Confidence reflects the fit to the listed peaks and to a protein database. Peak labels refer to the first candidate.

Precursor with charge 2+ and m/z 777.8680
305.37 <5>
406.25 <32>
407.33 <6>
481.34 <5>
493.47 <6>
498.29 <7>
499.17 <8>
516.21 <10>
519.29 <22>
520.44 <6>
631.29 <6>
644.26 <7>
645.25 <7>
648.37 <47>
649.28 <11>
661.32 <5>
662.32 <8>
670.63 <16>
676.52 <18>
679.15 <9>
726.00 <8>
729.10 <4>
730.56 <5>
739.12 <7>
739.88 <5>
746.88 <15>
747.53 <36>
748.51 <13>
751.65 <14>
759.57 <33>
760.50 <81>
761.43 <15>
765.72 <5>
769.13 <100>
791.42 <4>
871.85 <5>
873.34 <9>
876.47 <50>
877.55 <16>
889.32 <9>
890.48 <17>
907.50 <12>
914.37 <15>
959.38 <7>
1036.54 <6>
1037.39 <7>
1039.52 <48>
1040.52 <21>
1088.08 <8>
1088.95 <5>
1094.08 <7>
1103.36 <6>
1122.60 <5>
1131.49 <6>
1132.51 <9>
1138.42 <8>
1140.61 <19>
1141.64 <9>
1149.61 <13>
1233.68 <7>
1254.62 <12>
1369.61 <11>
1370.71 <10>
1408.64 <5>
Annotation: 305.37 -> y3, 406.25 -> y4, 519.29 -> y5, 648.37 -> y6, 747.53 -> y7, 876.47 -> y8, 1039.52 -> y9, 1140.61 -> y10, 1254.62 -> y11, 1369.61 -> y12, 516.21 -> b5, 679.15 -> b6, 907.50 -> b8, 1036.54 -> b9, 1149.61 -> b10, 1408.64 -> b13, 631.29 -> y6-17, 730.56 -> y7-17, 1122.60 -> y10-18, 676.52 -> y12-18(2+), 498.29 -> b5-18, 499.17 -> b5-17, 661.32 -> b6-18, 662.32 -> b6-17, 791.42 -> b7-17, 889.32 -> b8-18, 1131.49 -> b10-18, 1132.51 -> b10-17, 1233.68 -> b11-17, 769.13 -> p-18(2+), 407.33 -> y4 isotope, 649.28 -> y6 isotope, 748.51 -> y7 isotope, 877.55 -> y8 isotope, 1040.52 -> y9 isotope, 1141.64 -> y10 isotope, 1370.71 -> y12 isotope
Candidates:
1) ANDNTYEVEITASK, 99%
Mods: none | Formula: C65H103N17O27 | Monoisotopic mass: 1553.7209 Da | Error: +0.3 ppm | Share of listed intensity explained: 65% | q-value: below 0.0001 | Measured neutral mass: 1553.721 Da | Order taken from the database: A1-N2, A12-S13

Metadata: The study's record names Bathymodiolus thermophilus and Bathymodiolus azoricus. Sample conditions: material: gill tissue. The protease here was trypsin. Fragment masses are of low resolution, good to about 0.5 m/z.